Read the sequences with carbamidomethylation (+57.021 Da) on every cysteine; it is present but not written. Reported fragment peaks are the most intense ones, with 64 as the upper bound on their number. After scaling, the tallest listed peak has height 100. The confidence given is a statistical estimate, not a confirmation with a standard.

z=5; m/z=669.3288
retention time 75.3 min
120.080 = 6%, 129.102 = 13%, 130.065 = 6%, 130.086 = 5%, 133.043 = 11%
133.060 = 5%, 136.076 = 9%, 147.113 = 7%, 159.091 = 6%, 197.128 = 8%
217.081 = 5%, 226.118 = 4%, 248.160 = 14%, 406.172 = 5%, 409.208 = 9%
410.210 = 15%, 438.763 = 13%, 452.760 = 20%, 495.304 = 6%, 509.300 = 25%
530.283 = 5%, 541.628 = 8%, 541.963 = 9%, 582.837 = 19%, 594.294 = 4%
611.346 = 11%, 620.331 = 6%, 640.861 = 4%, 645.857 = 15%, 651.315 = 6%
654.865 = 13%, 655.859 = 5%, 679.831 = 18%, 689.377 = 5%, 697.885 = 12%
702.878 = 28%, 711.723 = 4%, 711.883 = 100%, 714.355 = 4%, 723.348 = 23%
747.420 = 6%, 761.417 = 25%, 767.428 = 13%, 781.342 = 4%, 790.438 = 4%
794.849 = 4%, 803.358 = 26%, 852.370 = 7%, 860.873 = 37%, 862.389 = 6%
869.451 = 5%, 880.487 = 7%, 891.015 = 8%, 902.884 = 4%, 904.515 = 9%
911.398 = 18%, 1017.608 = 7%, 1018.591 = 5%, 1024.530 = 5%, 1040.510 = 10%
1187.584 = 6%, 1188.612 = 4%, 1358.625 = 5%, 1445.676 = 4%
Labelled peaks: 711.883: b12++ | 860.873: y14++ | 702.878: b12-H2O++ | 803.358: y13++ | 761.417: b13++ | 509.300: b8++ | 723.348: y12++ | 452.760: b7++ | 582.837: b9++ | 911.398: y15++ | 679.831: y11++ | 645.857: b11-H2O++ | 248.160: y2 | 654.865: b11++ | 129.102: y1-H2O | 133.043: Imm-C(cam) | 611.346: b10++ | 1040.510: y8 | 541.963: b14+++ 13C | 904.515: b7 | 541.628: b14+++ | 1017.608: b8 | 852.370: y14-NH3++ | 880.487: y7 | 147.113: y1 | 1187.584: y9 | 120.080: Imm-F | 651.315: y10++ | 620.331: y5 | 130.086: y1-NH3 | 869.451: b15++ | 406.172: int. FGSN | 217.081: int. TD | 794.849: y13-NH3++ | 902.884: y15-NH3++ | 1445.676: y12 | 594.294: y9++
Proposed sequence: ILRQQQHLFGSNVTDCSGNFCLFRSETK
Posterior probability: 0.99
Modified residues: only the fixed ones | Molecular formula: C143H224N44O45S2 | Monoisotopic mass: 3341.6034 Da | Bonds covered: 18 of 27 | Protein: Serotransferrin (TF, P02787) | Species: Homo sapiens | Observed mass: 3341.608 Da

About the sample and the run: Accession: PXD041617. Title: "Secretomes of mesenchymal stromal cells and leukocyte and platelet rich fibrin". Sample origin: Homo sapiens. Conditions of this sample: material: L-PRF conditioned medium; extract: conditioned medium, 3 kDa ultrafiltration. The enzyme used for digestion was trypsin. Instrument = LTQ Orbitrap Elite; fragmentation = HCD.